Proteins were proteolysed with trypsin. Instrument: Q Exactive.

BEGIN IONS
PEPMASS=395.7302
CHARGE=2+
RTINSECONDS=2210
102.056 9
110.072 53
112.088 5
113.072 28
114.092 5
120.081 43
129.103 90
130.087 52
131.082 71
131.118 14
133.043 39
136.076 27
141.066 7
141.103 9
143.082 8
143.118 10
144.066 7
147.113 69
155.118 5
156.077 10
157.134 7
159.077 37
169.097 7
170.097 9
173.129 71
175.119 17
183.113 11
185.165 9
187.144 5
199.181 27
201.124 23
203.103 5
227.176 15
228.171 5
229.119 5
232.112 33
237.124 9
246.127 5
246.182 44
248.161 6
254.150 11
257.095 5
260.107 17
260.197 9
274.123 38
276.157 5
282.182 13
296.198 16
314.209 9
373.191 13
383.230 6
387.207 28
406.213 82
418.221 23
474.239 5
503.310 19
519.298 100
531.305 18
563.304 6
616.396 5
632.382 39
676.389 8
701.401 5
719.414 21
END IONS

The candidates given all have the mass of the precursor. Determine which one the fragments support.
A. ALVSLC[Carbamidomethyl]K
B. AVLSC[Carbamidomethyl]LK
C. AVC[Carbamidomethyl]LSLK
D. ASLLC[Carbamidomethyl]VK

ASLLC[Carbamidomethyl]VK, candidate D. Match counts for b and y ions: 2 for A, 3 for B, 3 for C and 7 for D.

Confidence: firm
Annotation: y1 147.113, y2 246.182, y3 406.213, y4 519.298, y5 632.382, y6 719.414, b2 159.077, y1-18 129.103, y1-17 130.087, y2-18 228.171, y6-18 701.401, b2-18 141.066, b3-18 254.150, a2 131.082, internal SLL-18 296.198, internal SLL 314.209, internal LC[Carbamidomethyl]V 373.191, internal LLC[Carbamidomethyl] 387.207, internal SLLC[Carbamidomethyl] 474.239, C(cam) immonium 133.043